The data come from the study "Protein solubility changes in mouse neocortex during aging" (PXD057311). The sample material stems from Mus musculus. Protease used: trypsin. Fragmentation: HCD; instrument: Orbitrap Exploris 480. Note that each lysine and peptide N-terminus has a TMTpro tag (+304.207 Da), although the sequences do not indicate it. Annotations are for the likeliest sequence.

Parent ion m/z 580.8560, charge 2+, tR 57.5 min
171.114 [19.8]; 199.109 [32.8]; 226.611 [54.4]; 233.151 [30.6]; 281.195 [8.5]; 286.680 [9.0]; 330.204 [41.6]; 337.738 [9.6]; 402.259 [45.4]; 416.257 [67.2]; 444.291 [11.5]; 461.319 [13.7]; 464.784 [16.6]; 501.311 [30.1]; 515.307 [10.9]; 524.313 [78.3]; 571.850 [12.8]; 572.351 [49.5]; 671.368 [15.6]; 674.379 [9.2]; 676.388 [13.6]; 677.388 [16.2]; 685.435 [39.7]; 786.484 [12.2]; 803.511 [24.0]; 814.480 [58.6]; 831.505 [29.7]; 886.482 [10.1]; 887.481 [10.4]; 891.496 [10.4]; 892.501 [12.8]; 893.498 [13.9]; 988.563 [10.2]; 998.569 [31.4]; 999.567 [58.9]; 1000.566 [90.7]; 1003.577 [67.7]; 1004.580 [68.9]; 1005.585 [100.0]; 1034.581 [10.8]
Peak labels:
* 233.151 = y2
* 330.204 = y3
* 461.319 = b1
* 831.505 = b4
* 416.257 = b4 2+
* 464.784 = b5 2+
* 515.307 = b6 2+
* 572.351 = b2-NH3
* 685.435 = b3-NH3
* 814.480 = b4-NH3
* 803.511 = a4
* 571.850 = precursor-H2O 2+
Hits:
#1 RQLEPTL (strong)
Elemental formula: C45[13C]7H90N12[15N]2O15
Calculated mass: 1159.6886 Da
Error: +7.6 ppm
Matched intensity: 31%
Bonds covered: 4 of 6
From protein: Charged multivesicular body protein 7 (Chmp7, Q8R1T1)
Taxon: Mus musculus
Measured neutral mass: 1159.697 Da
Stretches of unproven order: Q2-E4